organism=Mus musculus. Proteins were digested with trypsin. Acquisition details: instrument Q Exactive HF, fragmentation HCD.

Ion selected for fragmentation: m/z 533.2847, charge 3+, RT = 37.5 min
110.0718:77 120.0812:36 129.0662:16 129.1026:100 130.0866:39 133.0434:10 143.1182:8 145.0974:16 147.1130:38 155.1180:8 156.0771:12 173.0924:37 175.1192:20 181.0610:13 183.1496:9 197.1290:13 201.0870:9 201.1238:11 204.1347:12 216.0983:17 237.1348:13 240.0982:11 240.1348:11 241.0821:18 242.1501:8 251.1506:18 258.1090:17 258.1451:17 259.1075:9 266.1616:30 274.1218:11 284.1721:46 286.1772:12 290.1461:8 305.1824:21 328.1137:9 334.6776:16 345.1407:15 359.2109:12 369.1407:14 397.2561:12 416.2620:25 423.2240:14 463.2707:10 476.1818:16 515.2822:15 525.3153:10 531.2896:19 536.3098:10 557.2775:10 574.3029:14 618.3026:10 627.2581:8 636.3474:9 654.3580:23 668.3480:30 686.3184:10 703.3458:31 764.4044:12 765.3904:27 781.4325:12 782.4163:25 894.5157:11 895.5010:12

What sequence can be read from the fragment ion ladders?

Precursor at m/z 533.2847 and 3+, hence neutral mass 1596.832 Da.

Series: y; read from: C-terminus; start: water plus a proton (19.018):
y1 147.1130: +128.0952 = K
y2 284.1721: +137.0591 = H
y3 397.2561: +113.0840 = L/I
y4 525.3153: +128.0592 = Q
y5 654.3580: +129.0427 = E
y6 782.4163: +128.0583 = Q
y7 895.5010: +113.0847 = L/I
Subtracting the last y ion from MH+: 702.34 = an unassigned stretch

b ladder from the N-terminus, baseline proton = 1.007:
b 359.2109: +358.2036 = an unassigned stretch
b 574.3029: +215.0920 = maybe N + T, or Q + S; order not shown
b 703.3458: +129.0429 = E

Putting the steps together: (358.2036 Da)(215.0920 Da)ELQEQLHK. This is not a full sequence. I and L are not distinguished.

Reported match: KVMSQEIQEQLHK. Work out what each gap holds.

358.2036 = KVM (calculated 358.204)
215.0920 = SQ (calculated 215.091)
Total: 1596.829 Da calculated, 1596.832 Da from the precursor.

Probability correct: 99%
Peak identities: H immonium = 110.0718, y1-H2O = 129.1026, y1-NH3 = 130.0866, y1 = 147.1130, y2-H2O = 266.1616, y2 = 284.1721, internal-SQE = 345.1407, b3 = 359.2109, y3 = 397.2561, internal-MSQE = 476.1818, y4 = 525.3153, b5-NH3 = 557.2775, b5 = 574.3029, y5-H2O = 636.3474, y5 = 654.3580, b6-NH3 = 686.3184, b6 = 703.3458, y6-H2O = 764.4044, y6-NH3 = 765.3904, y6 = 782.4163, y7 = 895.5010